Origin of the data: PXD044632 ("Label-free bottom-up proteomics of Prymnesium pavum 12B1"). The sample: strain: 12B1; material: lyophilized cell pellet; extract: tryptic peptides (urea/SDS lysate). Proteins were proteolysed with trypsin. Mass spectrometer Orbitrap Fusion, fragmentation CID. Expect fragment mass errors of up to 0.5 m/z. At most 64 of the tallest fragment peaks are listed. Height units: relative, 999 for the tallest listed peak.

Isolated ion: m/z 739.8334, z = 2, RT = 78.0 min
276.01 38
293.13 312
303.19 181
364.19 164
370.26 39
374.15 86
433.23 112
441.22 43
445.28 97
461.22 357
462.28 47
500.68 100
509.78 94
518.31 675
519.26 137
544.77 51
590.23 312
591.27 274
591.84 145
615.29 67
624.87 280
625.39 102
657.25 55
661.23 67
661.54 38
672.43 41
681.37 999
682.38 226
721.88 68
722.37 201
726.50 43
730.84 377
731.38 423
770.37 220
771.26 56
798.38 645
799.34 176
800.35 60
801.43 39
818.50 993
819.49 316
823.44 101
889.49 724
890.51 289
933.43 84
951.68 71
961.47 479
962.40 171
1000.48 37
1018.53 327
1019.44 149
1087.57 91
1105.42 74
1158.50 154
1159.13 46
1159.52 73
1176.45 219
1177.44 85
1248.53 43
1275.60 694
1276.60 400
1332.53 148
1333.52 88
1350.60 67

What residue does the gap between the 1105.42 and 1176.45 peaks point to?
The residue matching the gap of 71.03 is alanine (A), residue mass 71.04.

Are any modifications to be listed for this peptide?
Yes, the peptide carries cyclisation to pyroglutamate on the N-terminus.

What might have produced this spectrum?
[Gln->pyro-Glu]-QWYEAHYGSAVGK (very strong)

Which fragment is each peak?
303.19 -> y3; 374.15 -> y4; 433.23 -> a3; 445.28 -> y9^2; 461.22 -> b3 or y5; 509.78 -> y10^2 or b8^2; 518.31 -> y6; 519.26 -> y6 isotope; 590.23 -> b4; 661.23 -> b5; 681.37 -> y7; 682.38 -> y7 isotope; 730.84 -> prec-18^2; 770.37 -> a6; 798.38 -> b6; 799.34 -> b6 isotope; 818.50 -> y8; 819.49 -> y8 isotope; 889.49 -> y9; 890.51 -> y9 isotope; 933.43 -> a7; 961.47 -> b7; 962.40 -> b7 isotope; 1018.53 -> y10; 1019.44 -> y10 isotope; 1105.42 -> b9; 1158.50 -> b10-18; 1176.45 -> b10; 1177.44 -> b10 isotope; 1275.60 -> b11; 1276.60 -> b11 isotope; 1332.53 -> b12; 1333.52 -> b12 isotope; 1350.60 -> y12-17